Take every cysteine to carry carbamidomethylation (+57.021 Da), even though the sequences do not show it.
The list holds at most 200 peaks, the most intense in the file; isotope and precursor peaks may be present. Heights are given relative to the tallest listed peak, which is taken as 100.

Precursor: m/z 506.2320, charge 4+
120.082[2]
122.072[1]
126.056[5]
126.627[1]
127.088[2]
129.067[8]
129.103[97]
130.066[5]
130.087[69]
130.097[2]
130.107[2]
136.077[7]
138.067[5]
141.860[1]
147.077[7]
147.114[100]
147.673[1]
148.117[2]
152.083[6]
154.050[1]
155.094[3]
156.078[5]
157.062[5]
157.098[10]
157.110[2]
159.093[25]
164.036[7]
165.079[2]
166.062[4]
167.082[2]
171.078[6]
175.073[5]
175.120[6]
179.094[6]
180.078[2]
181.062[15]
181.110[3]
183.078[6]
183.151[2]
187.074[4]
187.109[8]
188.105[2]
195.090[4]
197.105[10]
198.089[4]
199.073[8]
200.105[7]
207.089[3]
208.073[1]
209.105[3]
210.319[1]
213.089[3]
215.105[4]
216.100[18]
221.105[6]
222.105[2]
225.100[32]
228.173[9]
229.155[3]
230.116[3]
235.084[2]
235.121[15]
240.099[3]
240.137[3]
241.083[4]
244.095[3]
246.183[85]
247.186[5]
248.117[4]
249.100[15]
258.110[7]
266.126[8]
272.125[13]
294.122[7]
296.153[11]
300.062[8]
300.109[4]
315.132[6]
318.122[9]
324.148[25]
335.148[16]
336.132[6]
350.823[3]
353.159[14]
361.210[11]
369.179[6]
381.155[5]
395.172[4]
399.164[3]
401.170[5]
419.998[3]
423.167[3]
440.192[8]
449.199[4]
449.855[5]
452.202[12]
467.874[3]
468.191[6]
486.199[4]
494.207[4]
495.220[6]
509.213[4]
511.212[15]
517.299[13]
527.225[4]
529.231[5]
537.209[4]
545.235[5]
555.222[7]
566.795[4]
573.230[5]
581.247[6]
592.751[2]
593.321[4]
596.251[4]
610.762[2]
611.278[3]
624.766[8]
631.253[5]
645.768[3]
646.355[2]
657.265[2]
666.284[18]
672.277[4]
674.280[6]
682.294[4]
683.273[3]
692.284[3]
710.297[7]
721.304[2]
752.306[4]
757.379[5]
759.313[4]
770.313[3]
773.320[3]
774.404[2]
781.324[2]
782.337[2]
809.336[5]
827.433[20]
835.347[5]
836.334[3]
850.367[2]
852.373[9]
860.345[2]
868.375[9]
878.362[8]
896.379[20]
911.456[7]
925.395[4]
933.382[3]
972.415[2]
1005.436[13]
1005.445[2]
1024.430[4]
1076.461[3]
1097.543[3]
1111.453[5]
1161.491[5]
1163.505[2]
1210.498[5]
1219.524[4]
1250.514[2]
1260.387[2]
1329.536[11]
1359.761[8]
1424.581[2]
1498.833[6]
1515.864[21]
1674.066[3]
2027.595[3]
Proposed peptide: SQHSSSSSHWHQEGVDVK
ID confidence: 99%
Modifications: none
Elemental formula: C84H124N28O31
Calculated monoisotopic mass: 2020.8987 Da
Error: +0.1 ppm
Bond coverage: 11 of 17
Species: Homo sapiens
Observed mass: 2020.899 Da
Order not fixed by the main ion series: S1-Q2, S6-H9, Q12-E13, G14-V15
Annotated peaks:
- y1, 147.11
- y2, 246.18
- y3, 361.21
- y3^2, 181.11
- y5, 517.30
- y7, 774.40
- y8, 911.46
- y9, 1097.54
- b2, 216.10
- b3, 353.16
- b4, 440.19
- b5, 527.23
- b10, 1111.45
- b11^2, 624.77
- y1-18, 129.10
- y1-17, 130.09
- y2-18, 228.17
- y2-17, 229.16
- y7-17, 757.38
- b2-18, 198.09
- b2-17, 199.07
- b3-18, 335.15
- b3-17, 336.13
- b4-17, 423.17
- b5-18, 509.21
- b6-18, 596.25
- b7-18, 683.27
- b8-18, 770.31
- b14-17^2, 773.32
- a2, 188.11
- int. GVD, 272.13
- int. QEG, 315.13
- int. HQE, 395.17
- int. HSSS, 399.16
- int. EGVD, 401.17
- int. WHQE, 581.25
- imm(W), 159.09
- y1+i, 148.12
- y2+i, 247.19

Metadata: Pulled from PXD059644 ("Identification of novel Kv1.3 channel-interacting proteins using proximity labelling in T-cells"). The sample originates from Homo sapiens. Sample conditions: strain: Jurkat clone E6-1; material: cells; medium: RPMI-1640 with 10% FBS. The protease used was trypsin. MS/MS acquired on Q Exactive. Multiply charged fragments may be listed at their singly charged m/z, since the data were charge-deconvoluted.